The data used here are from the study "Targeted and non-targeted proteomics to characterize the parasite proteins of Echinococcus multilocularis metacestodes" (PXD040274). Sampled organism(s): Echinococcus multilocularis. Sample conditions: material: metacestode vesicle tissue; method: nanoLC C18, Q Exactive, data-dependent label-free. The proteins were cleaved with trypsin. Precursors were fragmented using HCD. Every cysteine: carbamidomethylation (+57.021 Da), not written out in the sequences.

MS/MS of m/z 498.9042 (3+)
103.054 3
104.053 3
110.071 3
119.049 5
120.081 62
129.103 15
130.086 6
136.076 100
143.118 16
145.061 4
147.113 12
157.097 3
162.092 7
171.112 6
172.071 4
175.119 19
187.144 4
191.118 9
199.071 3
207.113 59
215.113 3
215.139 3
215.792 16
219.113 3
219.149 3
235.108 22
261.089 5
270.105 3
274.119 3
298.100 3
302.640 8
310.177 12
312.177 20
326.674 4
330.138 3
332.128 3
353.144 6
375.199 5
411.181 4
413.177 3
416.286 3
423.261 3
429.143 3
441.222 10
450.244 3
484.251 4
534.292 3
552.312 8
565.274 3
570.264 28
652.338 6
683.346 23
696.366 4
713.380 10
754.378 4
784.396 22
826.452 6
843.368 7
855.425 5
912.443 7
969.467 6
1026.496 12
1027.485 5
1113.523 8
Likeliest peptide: YAFSGGGATIEEHR
Match probability: 0.99
PTMs: none | Monoisotopic mass: 1493.6899 Da | Explained intensity: 65% | Protein match: Tryptophan--tRNA ligase, cytoplasmic (EmuJ_000394100, A0A068XWZ2) | Residues whose order the peaks leave open: Y1-A2
Identified fragments:
imm(H) 110.071
imm(F) 120.081
imm(Y) 136.076
int. SG 145.061
int. GGG 172.071
y_1+ 175.119
int. TI-CO 187.144
int. AF-CO 191.118
a_2+ 207.113
int. TI 215.139
int. AF 219.113
b_2+ 235.108
y_2+ 312.177
y_3+ 441.222
y_4+ 570.264
y_5+ 683.346
y_6+ 784.396
y_7+ 855.425
y_8+ 912.443
y_9+ 969.467
y_10+ 1026.496
y_11+ 1113.523